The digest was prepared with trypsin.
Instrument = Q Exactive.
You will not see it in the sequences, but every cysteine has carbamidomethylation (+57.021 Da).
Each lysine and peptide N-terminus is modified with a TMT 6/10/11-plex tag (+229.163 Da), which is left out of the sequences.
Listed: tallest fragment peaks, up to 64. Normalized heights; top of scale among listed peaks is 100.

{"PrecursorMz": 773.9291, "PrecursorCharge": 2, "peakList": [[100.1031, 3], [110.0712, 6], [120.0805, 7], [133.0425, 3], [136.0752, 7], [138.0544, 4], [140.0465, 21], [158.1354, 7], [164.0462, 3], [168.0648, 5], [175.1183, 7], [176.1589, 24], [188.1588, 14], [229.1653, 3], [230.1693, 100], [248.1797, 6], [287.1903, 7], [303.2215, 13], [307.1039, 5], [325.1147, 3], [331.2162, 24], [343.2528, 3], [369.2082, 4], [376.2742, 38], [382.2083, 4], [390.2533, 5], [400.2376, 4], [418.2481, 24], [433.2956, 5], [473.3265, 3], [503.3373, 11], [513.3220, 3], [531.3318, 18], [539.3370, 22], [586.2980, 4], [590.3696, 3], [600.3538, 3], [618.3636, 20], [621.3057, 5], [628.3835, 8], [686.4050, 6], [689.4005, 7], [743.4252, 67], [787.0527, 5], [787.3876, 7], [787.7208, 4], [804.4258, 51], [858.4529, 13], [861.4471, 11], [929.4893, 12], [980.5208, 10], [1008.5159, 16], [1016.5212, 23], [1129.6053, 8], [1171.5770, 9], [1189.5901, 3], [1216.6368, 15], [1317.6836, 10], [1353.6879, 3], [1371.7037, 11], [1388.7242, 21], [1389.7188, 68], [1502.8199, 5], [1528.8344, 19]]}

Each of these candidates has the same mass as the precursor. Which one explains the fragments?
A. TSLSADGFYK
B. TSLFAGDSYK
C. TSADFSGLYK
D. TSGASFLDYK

Answer: A
Number of matched b and y ions: 18 for A, 10 for B, 8 for C and 8 for D.

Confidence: firm
Fragment assignments: 120.0805 = F immonium, 136.0752 = Y immonium, 230.1693 = intact tag, 303.2215 = a1, 331.2162 = b1, 376.2742 = y1, 390.2533 = a2, 400.2376 = b2-H2O, 418.2481 = b2, 503.3373 = a3, 513.3220 = b3-H2O, 531.3318 = b3, 539.3370 = y2, 590.3696 = a4, 600.3538 = b4-H2O, 618.3636 = b4, 686.4050 = y3, 689.4005 = b5, 743.4252 = y4, 804.4258 = b6, 858.4529 = y5, 861.4471 = b7, 929.4893 = y6, 980.5208 = a8, 1008.5159 = b8, 1016.5212 = y7, 1129.6053 = y8, 1171.5770 = b9, 1216.6368 = y9